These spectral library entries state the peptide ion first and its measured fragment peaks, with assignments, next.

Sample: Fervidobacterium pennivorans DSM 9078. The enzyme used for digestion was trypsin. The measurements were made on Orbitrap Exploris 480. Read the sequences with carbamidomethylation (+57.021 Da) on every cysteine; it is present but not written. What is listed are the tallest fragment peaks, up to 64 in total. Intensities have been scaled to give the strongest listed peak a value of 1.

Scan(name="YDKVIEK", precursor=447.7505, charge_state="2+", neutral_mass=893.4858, mz=[120.081,129.102,130.086,136.076,147.113,149.023,149.045,150.045,151.041,167.038,167.055,169.050,175.118,177.102,186.123,187.107,193.097,207.112,209.092,213.160,217.078,223.064,225.043,226.118,226.545,226.576,227.040,233.092,240.134,244.129,245.129,251.103,258.145,276.154,279.098,314.195,326.986,341.020,343.015,343.197,344.013,344.995,359.029,360.030,361.026,366.218,389.240,391.354,407.192,428.288,431.090,439.241,456.279,488.313,506.263,542.774,589.300,616.403,731.430,748.381], I=[0.079,0.633,0.187,1.000,0.276,0.172,0.088,0.031,0.025,0.020,0.110,0.032,0.084,0.029,0.020,0.033,0.050,0.076,0.024,0.044,0.019,0.031,0.030,0.066,0.277,0.025,0.031,0.084,0.059,0.053,0.021,0.083,0.130,0.103,0.049,0.028,0.031,0.043,0.171,0.026,0.041,0.035,0.104,0.137,0.659,0.062,0.110,0.020,0.030,0.026,0.043,0.035,0.033,0.118,0.102,0.020,0.022,0.155,0.234,0.029], annotation=["","y1-H2O","y1-NH3","immonium Y","y1","","","","","","","","","","","","","","","internal-VI","","","","","","","","","","internal-DK","","a2","y2-H2O","y2","b2","","","","","internal-DKV","","","","","","y6^2","y3","","b3","","","precursor-NH3^2","internal-DKVI","y4","b4","","","y5","y6","b6"])
Match confidence: near certain

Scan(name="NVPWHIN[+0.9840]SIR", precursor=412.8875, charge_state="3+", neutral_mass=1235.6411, mz=[120.081,125.071,127.087,129.102,136.076,141.102,143.081,147.113,158.092,159.092,161.092,166.062,169.097,175.119,186.124,189.085,201.123,217.098,226.563,233.128,237.123,244.165,251.149,256.145,261.124,266.161,274.170,284.139,286.151,296.196,303.178,320.185,341.851,349.677,350.180,363.673,370.705,375.239,379.245,397.187,399.210,408.216,421.198,422.211,432.220,450.282,455.235,463.747,490.262,512.275,561.288,568.327,579.288,603.346,634.322,635.326,682.408,710.398,722.359,726.332,740.404,744.350,825.412,843.417], I=[1.000,0.070,0.068,0.126,0.103,0.083,0.035,0.061,0.052,0.056,0.140,0.034,0.078,0.165,0.322,0.062,0.065,0.038,0.073,0.088,0.036,0.142,0.045,0.075,0.077,0.044,0.046,0.037,0.109,0.065,0.333,0.085,0.038,0.034,0.066,0.089,0.124,0.062,0.062,0.038,0.084,0.050,0.041,0.062,0.132,0.053,0.063,0.058,0.061,0.049,0.041,0.040,0.076,0.131,0.036,0.097,0.038,0.112,0.085,0.057,0.180,0.050,0.045,0.083], annotation=["","","","","","","","","y1-NH3","immonium W","","","","y1","a2","","","","","","y4-NH3^2","","","","","","","","","","","","y8^3","","","","y6^2","y3","","","","","internal-PWH","","","","y7-NH3^2","y7^2","y4","y8^2","","","","y5","","","","","","","y6","","",""])
Match confidence: near certain

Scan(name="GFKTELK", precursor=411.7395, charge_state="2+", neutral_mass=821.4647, mz=[120.081,129.102,130.086,136.076,147.044,147.075,147.113,157.134,177.102,185.130,185.164,199.180,204.135,205.097,207.113,213.160,216.135,221.093,226.560,231.098,234.145,242.189,249.124,258.141,260.198,275.172,276.172,284.197,291.166,301.182,309.695,315.170,334.176,343.170,344.181,371.233,374.238,383.227,390.234,444.218,472.211,472.275,487.324,490.287,503.319,515.261,516.257,543.253,563.285,574.356,600.385,615.292,618.382,628.340,656.338,657.321,657.452,658.444,676.378,699.377,700.378,727.371,728.380,841.459], I=[0.656,1.000,0.260,0.856,0.061,0.042,0.492,0.126,0.546,0.091,0.169,0.043,0.062,0.060,0.055,0.048,0.050,0.039,0.177,0.047,0.136,0.036,0.071,0.037,0.211,0.066,0.052,0.056,0.350,0.061,0.052,0.045,0.034,0.062,0.037,0.056,0.092,0.047,0.235,0.039,0.220,0.035,0.068,0.207,0.113,0.082,0.065,0.371,0.057,0.151,0.054,0.041,0.257,0.102,0.135,0.143,0.035,0.041,0.037,0.050,0.066,0.121,0.131,0.050], annotation=["immonium F","y1-H2O","y1-NH3","","","","y1","","a2","","","","","b2","","","","","","","","","","","y2","","","","","y5-NH3^2","y5^2","","","","internal-TEL","y3-H2O","","y6^2","","","","y4-H2O","","y4","","","","","b5","","","","y5","","","","","","","","","","",""])
Match confidence: very likely

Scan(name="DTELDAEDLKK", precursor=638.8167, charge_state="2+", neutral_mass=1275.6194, mz=[126.055,129.102,130.086,134.045,136.076,144.065,147.113,157.133,171.076,185.129,185.164,187.071,189.087,197.128,199.071,201.123,203.102,213.087,215.139,217.082,225.123,226.119,226.552,229.118,231.097,242.186,243.133,249.159,257.197,261.156,275.208,277.154,300.118,316.114,328.113,340.150,346.124,358.161,388.291,406.198,411.184,429.196,431.141,459.206,461.272,503.319,516.230,521.774,530.779,544.225,546.271,632.364,634.334,657.306,703.399,800.414,801.404,818.424,913.499,931.509,999.517,1042.542,1060.551,1091.530], I=[0.047,0.596,0.133,0.075,0.121,0.310,0.278,0.222,0.070,0.071,0.070,0.042,0.621,0.066,0.738,0.068,0.068,0.048,0.124,0.441,0.053,0.047,0.089,0.071,0.103,0.087,0.055,0.160,0.043,0.081,0.236,0.117,0.070,0.124,0.708,0.086,0.332,0.055,0.185,0.091,0.054,0.049,0.157,0.050,0.051,0.135,0.042,0.147,0.055,0.134,0.048,0.139,0.046,0.043,0.422,0.067,0.047,1.000,0.049,0.771,0.048,0.105,0.408,0.065], annotation=["","y1-H2O","y1-NH3","","","","y1","","","","","internal-DA","a2","","b2-H2O","internal-LD-CO","internal-TE-CO","internal-TE-H2O","internal-EL-CO","b2","internal-EL-H2O","","","internal-LD","internal-TE","internal-LK","internal-EL","","y2-H2O","","y2","","","internal-DAE","b3-H2O","internal-ELD-H2O","b3","internal-ELD","y3","","","internal-ELDA","internal-DAED","b4","","y4","","y9-H2O^2","y9^2","","","y5","","","y6","y7-H2O","y7-NH3","y7","y8-H2O","y8","","y9-H2O","y9",""])
Match confidence: near certain

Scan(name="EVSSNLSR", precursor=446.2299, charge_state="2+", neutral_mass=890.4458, mz=[120.081,125.071,126.055,129.066,129.102,130.086,136.076,138.091,147.076,147.113,149.045,156.101,157.061,158.092,171.149,175.071,175.119,181.096,183.113,199.144,201.123,202.083,204.134,209.090,211.107,218.150,226.120,226.552,228.136,229.117,230.150,245.124,248.161,262.151,289.115,291.167,298.139,300.192,314.656,323.128,342.019,347.225,359.027,360.028,361.026,375.235,428.282,472.253,489.279,532.271,551.283,558.301,559.285,576.310,589.341,627.326,645.333,646.316,647.299,663.341,665.336,736.410,762.407,889.480], I=[0.069,0.049,0.053,0.061,0.464,0.062,0.072,0.038,0.102,0.166,0.034,0.048,0.060,0.035,0.083,0.080,0.194,0.044,0.543,0.094,0.716,0.034,0.057,0.054,0.122,0.084,0.039,0.089,0.067,0.077,0.076,0.036,0.443,0.203,0.051,0.052,0.108,0.032,0.040,0.040,0.031,0.034,0.043,0.068,0.047,0.155,0.033,0.059,0.253,0.053,0.073,0.032,0.048,0.271,0.035,0.038,0.054,0.060,0.161,1.000,0.044,0.057,0.033,0.044], annotation=["","","","","","","","","internal-SS-CO","","","","internal-SS-H2O","y1-NH3","","internal-SS","y1","","","","a2","internal-SN","","","b2-H2O","","","","internal-NL","b2","","y2-NH3","","y2","internal-SSN","","b3-H2O","","","","","","","","","y3","","y4-NH3","y4","","","y5-H2O","y5-NH3","y5","","","y6-H2O","y6-NH3","","y6","","","y7",""])
Match confidence: near certain

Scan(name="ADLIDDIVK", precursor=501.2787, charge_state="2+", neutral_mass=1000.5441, mz=[120.080,129.102,130.086,136.076,141.066,147.113,156.076,157.097,157.133,159.076,173.055,173.093,173.128,175.119,185.128,187.071,197.128,199.072,199.180,201.123,213.159,215.139,226.539,226.571,227.175,228.172,229.118,234.145,246.181,254.150,272.161,298.213,300.155,302.097,316.147,342.205,344.145,347.227,353.108,359.265,360.158,367.234,371.118,389.131,429.237,443.213,445.247,457.229,462.256,465.280,473.241,474.295,542.318,556.298,570.315,572.255,589.318,593.296,702.402,706.379,815.486,819.463,930.511,947.478], I=[0.144,0.541,0.192,0.080,0.617,0.376,0.158,0.062,0.561,0.465,0.080,0.055,0.082,0.085,0.302,0.560,0.081,0.058,0.511,0.414,0.061,0.064,0.185,0.096,0.221,0.063,0.162,0.132,0.455,0.163,0.060,0.055,0.212,0.092,0.089,0.083,0.670,0.080,0.055,0.153,0.143,0.177,0.184,0.053,0.139,0.172,0.054,0.411,0.085,0.070,0.125,0.187,0.062,0.099,0.064,0.092,1.000,0.252,0.980,0.354,0.441,0.277,0.163,0.053], annotation=["","y1-H2O","y1-NH3","","","y1","","","","a2","","","","","","b2","","","","","","","","","","y2-H2O","","","y2","","a3","","b3","","","","internal-IDD","","","y3","","","","","","internal-DDIV","","internal-DLID","","","","y4","","","","","y5","","y6","","y7","","y8",""])
Match confidence: near certain